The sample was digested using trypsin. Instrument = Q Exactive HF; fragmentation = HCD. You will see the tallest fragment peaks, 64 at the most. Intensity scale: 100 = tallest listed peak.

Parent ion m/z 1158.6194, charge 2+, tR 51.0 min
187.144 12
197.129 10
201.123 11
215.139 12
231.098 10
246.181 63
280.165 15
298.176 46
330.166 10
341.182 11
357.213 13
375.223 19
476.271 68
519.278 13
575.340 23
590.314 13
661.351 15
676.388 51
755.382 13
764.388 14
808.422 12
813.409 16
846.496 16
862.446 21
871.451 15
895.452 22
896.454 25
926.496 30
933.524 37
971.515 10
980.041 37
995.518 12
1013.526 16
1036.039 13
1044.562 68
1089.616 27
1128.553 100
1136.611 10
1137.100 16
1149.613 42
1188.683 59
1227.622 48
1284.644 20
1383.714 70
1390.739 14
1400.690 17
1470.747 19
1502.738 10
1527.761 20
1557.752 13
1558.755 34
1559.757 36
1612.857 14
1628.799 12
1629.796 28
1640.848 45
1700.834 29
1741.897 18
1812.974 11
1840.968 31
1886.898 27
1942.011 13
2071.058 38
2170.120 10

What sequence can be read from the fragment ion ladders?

For the precursor at m/z 1158.6194 in charge state 2+, the neutral mass is 2315.224 Da.

Take water plus a proton (19.018) as the start and read the y series from the C-terminus:
y2 246.181: +227.163 = possibly K + V
y3 375.223: +129.042 = E
y4 476.271: +101.048 = T
y5 575.340: +99.069 = V
y6 676.388: +101.048 = T
y8 846.496: +170.108 = possibly A + V, or G + L/I
y9 933.524: +87.028 = S
y 1089.616: +156.092 = possibly R, or G + V
y 1188.683: +99.067 = V
y 1390.739: +202.056 = possibly D + S
Spacing between the final y ion and MH+: 925.49 = an unread stretch

b-ion ladder, read starting at the N-terminus, from a single proton (1.007):
b 813.409: +812.402 = an unread stretch
b 926.496: +113.087 = L/I
b 1013.526: +87.030 = S
b 1128.553: +115.027 = D
b 1227.622: +99.069 = V
b 1284.644: +57.022 = G
b 1383.714: +99.070 = V
b 1470.747: +87.033 = S
b 1527.761: +57.014 = G
b 1640.848: +113.087 = L/I
b 1741.897: +101.049 = T
b 1840.968: +99.071 = V
b 1942.011: +101.043 = T
b 2071.058: +129.047 = E
b 2170.120: +99.062 = V
MH+ minus water minus the last b ion: 128.10 = K

The steps fix [812.402 Da]LSDVGVSGLTVTEVK, where a mass stands for residues that they leave open. I and L are not distinguished.

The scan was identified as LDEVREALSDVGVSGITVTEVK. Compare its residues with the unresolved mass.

812.402 = LDEVREA (calculated 812.403)
The whole peptide comes to 2315.222 Da, against 2315.224 measured.

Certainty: high
Annotated peaks: 201.123 -> a2 | 231.098 -> int. TE | 246.181 -> y2 | 330.166 -> a3 | 357.213 -> y3-H2O | 375.223 -> y3 | 476.271 -> y4 | 575.340 -> y5 | 676.388 -> y6 | 755.382 -> b15-H2O++ | 764.388 -> b15++ | 813.409 -> b7 | 846.496 -> y8 | 862.446 -> b17-H2O++ | 871.451 -> b17++ | 926.496 -> b8 | 933.524 -> y9 | 971.515 -> b19++ | 980.041 -> y19++ | 995.518 -> b9-H2O | 1013.526 -> b9 | 1036.039 -> b20++ | 1044.562 -> y20++ | 1089.616 -> y11 | 1128.553 -> b10 | 1149.613 -> precursor-H2O++ | 1188.683 -> y12 | 1227.622 -> b11 | 1284.644 -> b12 | 1383.714 -> b13 | 1390.739 -> y14 | 1470.747 -> b14 | 1527.761 -> b15 | 1612.857 -> a16 | 1640.848 -> b16 | 1741.897 -> b17 | 1812.974 -> a18 | 1840.968 -> b18 | 1942.011 -> b19 | 2071.058 -> b20 | 2170.120 -> b21
Likely co-fragmented peptide: ITTINAAAGTGSFNVSFAAGDVTK (2+), giving 215.139 -> b2 | 519.278 -> y5 | 590.314 -> y6 | 661.351 -> y7 | 808.422 -> y8 | 895.452 -> y9 | 1557.752 -> y16 | 1628.799 -> y17